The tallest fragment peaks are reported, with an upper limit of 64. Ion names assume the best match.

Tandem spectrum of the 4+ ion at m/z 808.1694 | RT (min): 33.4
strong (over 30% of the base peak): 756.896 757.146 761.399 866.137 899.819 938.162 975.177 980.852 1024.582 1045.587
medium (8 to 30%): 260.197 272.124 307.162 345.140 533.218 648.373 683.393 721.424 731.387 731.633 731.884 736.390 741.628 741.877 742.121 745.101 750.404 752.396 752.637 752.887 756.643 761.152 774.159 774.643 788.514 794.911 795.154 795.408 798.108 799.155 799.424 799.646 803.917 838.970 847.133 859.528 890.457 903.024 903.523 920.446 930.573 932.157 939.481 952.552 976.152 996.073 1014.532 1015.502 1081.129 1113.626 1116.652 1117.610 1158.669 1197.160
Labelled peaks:
y2	260.197
y9	859.528
y10	930.573
y11	1045.587
y12	1158.669
y13 2+	648.373
y17 2+	838.970
y18 2+	903.024
y19 2+	952.552
y20 2+	996.073
y21 2+	1024.582
y21 3+	683.393
y22 2+	1081.129
y23 2+	1116.652
y24 3+	798.108
y25 3+	847.133
y26 3+	866.137
y27 3+	899.819
y28 3+	938.162
y29 3+	980.852
y30 3+	1014.532
y30 4+	761.152
b5	533.218
b3-H2O	272.124
parent-NH3 4+	803.917
internal TQD	345.140
y30 4+ iso1	761.399
y18 2+ iso1	903.523
Possible identities:
* TSTQDTGFC[+57.0215]ALGSVKPNIGHLDAASGIASLIK 99%
Modifications: carbamidomethylation on C9 | Error: +1.1 ppm | Explained intensity: 53% | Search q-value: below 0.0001 | From protein: Polyketide synthase type I (MXAN_3619, Q1D6B7) | Order taken from the database: T1-S2, P16-G19, A24-L30, I31-K32

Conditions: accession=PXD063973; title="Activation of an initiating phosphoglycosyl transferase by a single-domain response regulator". The biological material was derived from Myxococcus xanthus DK 1622. The digestion used trypsin. Acquisition details: instrument Orbitrap Exploris 480, fragmentation HCD.